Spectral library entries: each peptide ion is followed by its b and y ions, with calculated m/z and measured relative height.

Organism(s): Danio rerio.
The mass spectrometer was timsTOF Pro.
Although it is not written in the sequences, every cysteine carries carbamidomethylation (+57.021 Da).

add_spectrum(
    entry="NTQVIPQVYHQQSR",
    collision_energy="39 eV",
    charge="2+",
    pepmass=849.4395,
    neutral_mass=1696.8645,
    mz=[1142.570,344.156,556.309,818.390,917.459,880.489,390.210,1354.723,653.362,443.225,655.327,1045.517,1482.781,1043.552,518.268,1308.670,781.420,1255.654],
    intensity=[1.00,0.99,0.55,0.44,0.32,0.24,0.23,0.20,0.20,0.19,0.14,0.13,0.11,0.09,0.06,0.06,0.05,0.04],
    assignment=["y9","b3","b5","y6","y7","b8","y3","y11","b6","b4","y5","y8","y12","b9","y4","b11","b7","y10"]
)

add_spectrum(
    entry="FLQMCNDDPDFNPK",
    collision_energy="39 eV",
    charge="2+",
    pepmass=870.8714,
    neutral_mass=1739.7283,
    mz=[717.357,389.218,1221.484,261.160,680.289,358.208,520.259,832.384,505.277,620.304,1352.525,244.166,909.359,947.411,1061.453,1383.534,1497.577,1024.386,1480.583,794.332],
    intensity=[1.00,0.71,0.48,0.45,0.42,0.40,0.37,0.36,0.35,0.34,0.31,0.29,0.22,0.22,0.16,0.14,0.14,0.07,0.07,0.06],
    assignment=["y6","b3","y10","b2","b5","y3","b4","y7","y4","y5","y11","y2","b7","y8","y9","b11","b12","b8","y12","b6"]
)

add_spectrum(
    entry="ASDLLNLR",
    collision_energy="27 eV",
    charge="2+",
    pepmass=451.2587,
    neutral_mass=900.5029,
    mz=[515.330,628.414,743.441,402.246,288.203,830.473,274.103,387.187],
    intensity=[1.00,0.71,0.57,0.54,0.18,0.14,0.10,0.09],
    assignment=["y4","y5","y6","y3","y2","y7","b3","b4"]
)

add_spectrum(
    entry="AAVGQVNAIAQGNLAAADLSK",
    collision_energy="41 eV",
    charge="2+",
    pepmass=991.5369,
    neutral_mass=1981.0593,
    mz=[1158.611,299.171,1456.775,533.293,711.378,824.462,959.516,347.229,788.451,462.256,895.500,1271.695,1023.558,1378.744,902.494,1087.574,604.330,640.341,427.230,526.298,675.367,1307.707,1342.733],
    intensity=[1.00,0.55,0.41,0.40,0.40,0.37,0.30,0.29,0.28,0.22,0.22,0.20,0.18,0.17,0.15,0.10,0.09,0.09,0.07,0.07,0.07,0.07,0.07],
    assignment=["y12","b4","y15","y5","b8","b9","y10","y3","y8","y4","b10","y13","b11","b15","y9","y11","y6","b7","b5","b6","y7","b14","y14"]
)

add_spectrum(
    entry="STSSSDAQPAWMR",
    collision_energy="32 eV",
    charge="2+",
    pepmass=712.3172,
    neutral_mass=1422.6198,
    mz=[660.329,788.387,859.424,565.210,492.239,306.159,636.247,932.396,764.306,1061.483,974.451,1118.475,276.119,1148.515,861.358,363.151,563.276,1249.515,450.183,1235.547],
    intensity=[1.00,0.41,0.36,0.21,0.19,0.17,0.17,0.15,0.14,0.12,0.10,0.10,0.07,0.07,0.06,0.04,0.03,0.03,0.03,0.03],
    assignment=["y5","y6","y7","b6","y3","y2","b7","b10","b8","y9","y8","b11","b3","y10","b9","b4","y4","b12","b5","y11"]
)

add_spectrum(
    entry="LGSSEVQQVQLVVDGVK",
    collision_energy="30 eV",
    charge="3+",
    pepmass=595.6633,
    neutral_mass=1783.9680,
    mz=[517.298,429.258,701.346,616.366,829.405,345.177,1084.636,857.509,478.792,418.230,474.219,956.578,258.145,729.451,303.203,928.473,365.229,573.288],
    intensity=[1.00,0.89,0.89,0.85,0.75,0.65,0.65,0.64,0.61,0.60,0.53,0.47,0.44,0.44,0.39,0.25,0.17,0.15],
    assignment=["y5","y8 2+","b7","y6","b8","b4","y10","y8","y9 2+","y4","b5","y9","b3","y7","y3","b9","y7 2+","b6"]
)

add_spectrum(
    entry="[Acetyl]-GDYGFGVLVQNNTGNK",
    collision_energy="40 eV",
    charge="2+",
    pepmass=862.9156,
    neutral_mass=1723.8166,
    mz=[738.309,435.151,639.241,533.268,378.130,647.311,1407.654,419.225,874.438,582.219,775.369,1143.612,987.522,1290.680],
    intensity=[1.00,0.88,0.68,0.67,0.65,0.64,0.46,0.42,0.34,0.24,0.23,0.11,0.10,0.10],
    assignment=["b7","b4","b6","y5","b3","y6","b13","y4","y8","b5","y7","y11","y9","y12"]
)

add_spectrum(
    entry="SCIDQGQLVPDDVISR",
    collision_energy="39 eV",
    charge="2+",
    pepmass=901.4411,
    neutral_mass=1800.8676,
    mz=[801.410,902.404,900.479,474.303,1013.563,1001.472,248.070,361.154,1198.643,262.151,661.261,476.181,604.240,375.235,1441.728,1213.552,589.330,1141.621,789.320,1326.701,704.357],
    intensity=[1.00,0.30,0.22,0.22,0.21,0.20,0.20,0.14,0.14,0.13,0.13,0.11,0.10,0.10,0.08,0.08,0.08,0.07,0.04,0.04,0.03],
    assignment=["y7","b8","y8","y4","y9","b9","b2","b3","y11","y2","b6","b4","b5","y3","y13","b11","y5","y10","b7","y12","y6"]
)

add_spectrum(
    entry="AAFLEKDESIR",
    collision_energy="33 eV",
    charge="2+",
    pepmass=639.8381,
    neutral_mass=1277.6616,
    mz=[747.400,876.442,619.305,504.278,991.473,375.235,1136.595,288.203,532.277,290.150,904.441,989.526,775.398,1104.557,403.234],
    intensity=[1.00,0.64,0.46,0.32,0.31,0.29,0.26,0.26,0.24,0.23,0.22,0.16,0.15,0.13,0.05],
    assignment=["y6","y7","y5","y4","b9","y3","y9","y2","b5","b3","b8","y8","b7","b10","b4"]
)

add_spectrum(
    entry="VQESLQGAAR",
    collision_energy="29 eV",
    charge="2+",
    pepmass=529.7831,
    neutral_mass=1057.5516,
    mz=[502.273,444.209,374.215,702.389,228.134,557.293,317.193,615.357,959.490,813.410,357.177,831.432],
    intensity=[1.00,0.91,0.86,0.78,0.56,0.39,0.34,0.31,0.31,0.29,0.28,0.13],
    assignment=["y5","b4","y4","y7","b2","b5","y3","y6","y9","b8","b3","y8"]
)

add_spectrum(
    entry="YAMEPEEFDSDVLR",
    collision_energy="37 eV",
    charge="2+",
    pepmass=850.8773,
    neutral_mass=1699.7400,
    mz=[495.191,589.330,235.108,997.397,288.203,704.357,850.329,851.426,1335.606,366.148,387.271,1109.511,980.468,592.244,1206.564,1537.684,721.286],
    intensity=[1.00,0.89,0.85,0.80,0.75,0.65,0.62,0.62,0.62,0.57,0.53,0.46,0.39,0.37,0.30,0.29,0.25],
    assignment=["b4","y5","b2","b8","y2","y6","b7","y7","y11","b3","y3","y9","y8","b5","y10","y13","b6"]
)

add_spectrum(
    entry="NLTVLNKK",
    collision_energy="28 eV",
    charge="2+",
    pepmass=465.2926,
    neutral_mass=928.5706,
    mz=[502.335,702.451,601.403,275.208,389.251,329.182,228.134,428.250,815.535],
    intensity=[1.00,0.90,0.86,0.43,0.43,0.37,0.27,0.25,0.14],
    assignment=["y4","y6","y5","y2","y3","b3","b2","b4","y7"]
)

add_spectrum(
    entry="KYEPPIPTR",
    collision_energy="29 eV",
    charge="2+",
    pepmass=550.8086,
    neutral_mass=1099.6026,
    mz=[680.409,421.208,373.219,583.356,809.452,972.515,292.166,486.303,518.261,728.398,926.498,615.314],
    intensity=[1.00,0.59,0.32,0.27,0.20,0.17,0.14,0.07,0.07,0.06,0.05,0.04],
    assignment=["y6","b3","y3","y5","y7","y8","b2","y4","b4","b6","b8","b5"]
)